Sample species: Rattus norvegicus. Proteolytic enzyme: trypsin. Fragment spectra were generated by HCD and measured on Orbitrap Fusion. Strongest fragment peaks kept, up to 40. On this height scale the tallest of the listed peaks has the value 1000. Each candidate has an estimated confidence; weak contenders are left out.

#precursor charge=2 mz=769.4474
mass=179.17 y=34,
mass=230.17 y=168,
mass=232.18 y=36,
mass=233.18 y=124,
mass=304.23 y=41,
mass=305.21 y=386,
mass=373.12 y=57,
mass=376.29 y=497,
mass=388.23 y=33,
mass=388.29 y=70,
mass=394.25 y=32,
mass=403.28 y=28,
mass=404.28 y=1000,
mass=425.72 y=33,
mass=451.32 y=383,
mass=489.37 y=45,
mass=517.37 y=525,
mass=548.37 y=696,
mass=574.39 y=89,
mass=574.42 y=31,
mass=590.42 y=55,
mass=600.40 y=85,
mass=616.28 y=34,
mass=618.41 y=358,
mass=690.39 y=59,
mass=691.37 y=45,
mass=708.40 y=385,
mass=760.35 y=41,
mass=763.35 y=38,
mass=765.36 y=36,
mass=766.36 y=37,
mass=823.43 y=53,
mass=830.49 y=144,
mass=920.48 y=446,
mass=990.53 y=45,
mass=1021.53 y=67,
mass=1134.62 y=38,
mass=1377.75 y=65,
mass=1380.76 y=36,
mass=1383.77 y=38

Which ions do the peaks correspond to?
451.32 is y1, 548.37 is y2, 708.40 is y3, 823.43 is y4, 920.48 is y5, 1021.53 is y6, 1134.62 is y7, 404.28 is b1, 517.37 is b2, 618.41 is b3, 830.49 is b5, 990.53 is b6, 690.39 is y3-H2O, 691.37 is y3-NH3, 600.40 is b3-H2O, 376.29 is a1, 489.37 is a2, 590.42 is a3, 373.12 is internal PDC(+57.02), 305.21 is cleaved tag

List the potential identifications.
(+304.21)-VLTPDC(+57.02)PK(+304.21) (confidence 99%)

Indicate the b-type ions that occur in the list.
b1, b2, b3, b5 and b6.

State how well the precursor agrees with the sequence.
A theoretical m/z of 769.4488 puts the error at -1.9 ppm.

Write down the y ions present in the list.
y1, y2, y3, y4, y5, y6 and y7.